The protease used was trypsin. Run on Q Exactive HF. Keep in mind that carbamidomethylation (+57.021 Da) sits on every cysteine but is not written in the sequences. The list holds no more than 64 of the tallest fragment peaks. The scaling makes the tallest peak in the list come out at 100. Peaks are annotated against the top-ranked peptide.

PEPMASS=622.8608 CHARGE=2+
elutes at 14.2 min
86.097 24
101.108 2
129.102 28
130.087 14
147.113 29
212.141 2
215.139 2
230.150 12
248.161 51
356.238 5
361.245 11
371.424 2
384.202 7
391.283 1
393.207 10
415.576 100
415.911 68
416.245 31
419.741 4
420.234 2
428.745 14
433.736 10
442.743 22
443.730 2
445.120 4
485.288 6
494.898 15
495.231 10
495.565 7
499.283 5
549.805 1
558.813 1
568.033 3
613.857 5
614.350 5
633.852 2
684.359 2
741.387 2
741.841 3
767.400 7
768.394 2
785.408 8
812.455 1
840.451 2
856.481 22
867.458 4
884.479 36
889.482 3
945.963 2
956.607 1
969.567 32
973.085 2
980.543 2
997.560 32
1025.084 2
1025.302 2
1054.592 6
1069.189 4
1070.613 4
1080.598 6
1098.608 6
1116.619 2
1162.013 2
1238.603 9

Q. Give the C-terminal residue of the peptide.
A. Lysine [K].

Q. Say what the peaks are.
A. 86.097 is immonium L/I; 101.108 is a(1); 129.102 is y(1)-H2O; 130.087 is y(1)-NH3; 147.113 is y(1); 215.139 is internal-IT; 230.150 is y(2)-H2O; 248.161 is y(2); 356.238 is b(3); 361.245 is y(3); 384.202 is b(7)-H2O++; 393.207 is b(7)++; 433.736 is b(8)-H2O++; 442.743 is b(8)++; 499.283 is b(9)++; 549.805 is b(10)++; 558.813 is y(10)++; 613.857 is prec-H2O++; 614.350 is prec-NH3++; 684.359 is b(6); 767.400 is b(7)-H2O; 785.408 is b(7); 856.481 is a(8); 867.458 is b(8)-NH3; 884.479 is b(8); 889.482 is y(8); 969.567 is a(9); 980.543 is b(9)-NH3; 997.560 is b(9); 1070.613 is a(10); 1080.598 is b(10)-H2O; 1098.608 is b(10); 1116.619 is y(10)

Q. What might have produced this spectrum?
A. KARPCATVITK (firm)

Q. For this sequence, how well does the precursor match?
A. The theoretical m/z is 622.8608, which gives an error of 0.0 ppm.

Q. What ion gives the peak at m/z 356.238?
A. m/z: 356.238 | Ion: b(3) | Description: the first 3 residues (KAR), charge 1+